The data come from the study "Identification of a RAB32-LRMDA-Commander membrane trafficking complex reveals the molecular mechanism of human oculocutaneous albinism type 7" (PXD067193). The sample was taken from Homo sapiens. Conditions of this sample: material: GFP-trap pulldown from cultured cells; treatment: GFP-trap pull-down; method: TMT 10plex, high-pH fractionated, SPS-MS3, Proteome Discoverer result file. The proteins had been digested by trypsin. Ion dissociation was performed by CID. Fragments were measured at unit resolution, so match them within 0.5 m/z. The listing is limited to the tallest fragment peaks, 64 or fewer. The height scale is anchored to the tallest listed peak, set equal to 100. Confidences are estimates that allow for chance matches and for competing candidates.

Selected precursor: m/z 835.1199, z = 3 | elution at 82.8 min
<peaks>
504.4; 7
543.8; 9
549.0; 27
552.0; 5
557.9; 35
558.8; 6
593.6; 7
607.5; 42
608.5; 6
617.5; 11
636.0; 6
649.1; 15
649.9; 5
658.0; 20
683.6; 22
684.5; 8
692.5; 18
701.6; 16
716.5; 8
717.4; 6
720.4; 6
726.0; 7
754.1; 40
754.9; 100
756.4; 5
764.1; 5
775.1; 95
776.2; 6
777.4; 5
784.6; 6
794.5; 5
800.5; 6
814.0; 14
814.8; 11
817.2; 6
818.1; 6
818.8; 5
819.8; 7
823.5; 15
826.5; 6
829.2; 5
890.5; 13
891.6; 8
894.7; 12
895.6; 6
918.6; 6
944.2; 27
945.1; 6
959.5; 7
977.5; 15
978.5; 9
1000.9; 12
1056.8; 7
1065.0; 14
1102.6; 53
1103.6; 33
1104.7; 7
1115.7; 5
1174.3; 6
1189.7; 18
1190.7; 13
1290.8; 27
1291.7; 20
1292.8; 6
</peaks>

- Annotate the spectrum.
  504.4 -> y2 | 552.0 -> y8(2+) | 557.9 -> b8(2+) | 607.5 -> b9(2+) | 617.5 -> y3 | 649.1 -> b10-H2O(2+) | 658.0 -> b10(2+) | 692.5 -> b11-H2O(2+) | 701.6 -> b11(2+) | 716.5 -> y4 | 720.4 -> b4 | 754.9 -> y12-H2O(2+) | 764.1 -> y12(2+) | 890.5 -> b6 | 891.6 -> b6 13C | 894.7 -> b15(2+) | 918.6 -> y6 | 944.2 -> b16(2+) | 959.5 -> b7-H2O | 977.5 -> b7 | 978.5 -> b7 13C | 1000.9 -> b17(2+) | 1065.0 -> b18(2+) | 1102.6 -> y8 | 1103.6 -> y8 13C | 1189.7 -> y9 | 1190.7 -> y9 13C | 1290.8 -> y10 | 1291.7 -> y10 13C

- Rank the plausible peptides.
  [TMT6plex]-YPTEGISHVTSPSSDVIQK[TMT6plex]
Assignment confidence: very high, 99%
Alternative assignments: none

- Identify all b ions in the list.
  b4, b6, b7, b8, b9, b10, b11, b15, b16, b17 and b18.

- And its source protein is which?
  Centrosomal protein of 85 kDa (CEP85, Q6P2H3), residues 7 to 25.

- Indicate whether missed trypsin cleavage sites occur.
  No.